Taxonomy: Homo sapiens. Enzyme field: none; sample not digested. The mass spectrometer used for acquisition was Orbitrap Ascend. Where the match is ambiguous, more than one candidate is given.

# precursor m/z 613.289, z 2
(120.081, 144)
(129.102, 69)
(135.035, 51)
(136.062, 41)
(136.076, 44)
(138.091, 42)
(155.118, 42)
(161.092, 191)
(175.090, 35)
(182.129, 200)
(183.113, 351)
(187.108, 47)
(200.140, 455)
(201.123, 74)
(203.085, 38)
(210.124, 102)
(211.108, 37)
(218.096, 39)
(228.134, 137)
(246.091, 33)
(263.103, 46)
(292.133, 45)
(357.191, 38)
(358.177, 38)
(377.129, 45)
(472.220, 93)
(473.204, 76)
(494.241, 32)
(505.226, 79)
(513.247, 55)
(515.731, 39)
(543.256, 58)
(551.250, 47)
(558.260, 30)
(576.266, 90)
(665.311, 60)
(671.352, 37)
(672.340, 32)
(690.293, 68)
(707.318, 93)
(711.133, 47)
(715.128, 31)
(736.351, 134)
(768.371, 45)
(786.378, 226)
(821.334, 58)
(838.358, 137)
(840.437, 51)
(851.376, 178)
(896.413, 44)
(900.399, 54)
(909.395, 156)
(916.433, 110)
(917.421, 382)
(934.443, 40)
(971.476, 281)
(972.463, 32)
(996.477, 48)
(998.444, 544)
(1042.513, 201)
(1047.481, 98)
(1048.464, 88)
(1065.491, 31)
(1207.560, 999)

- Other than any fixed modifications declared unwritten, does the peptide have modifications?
  None.

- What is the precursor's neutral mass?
  The m/z less the proton mass (1.00728), all multiplied by 2, is 1224.563 Da.

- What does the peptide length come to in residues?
  11 residues.

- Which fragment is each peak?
  y2 (161.092); y3 (292.133); y6 (665.311); y7 (736.351); y8 (851.376); y9 (998.444); b2 (228.134); b8 (934.443); b9 (1065.491); b2-H2O (210.124); b2-NH3 (211.108); b3-H2O (357.191); b3-NH3 (358.177); b4-H2O (472.220); b4-NH3 (473.204); b5-H2O (543.256); b6-H2O (671.352); b6-NH3 (672.340); b7-NH3 (786.378); b8-H2O (916.433); b8-NH3 (917.421); b9-H2O (1047.481); b9-NH3 (1048.464); a2 (200.140); internal MA-CO (175.090); internal MA (203.085); internal NM-CO (218.096); internal NM (246.091); internal FD (263.103); internal NMM (377.129); internal KNMM (505.226); F immonium (120.081)

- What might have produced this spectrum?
  QVFDAKNMMAA
How sure: 99%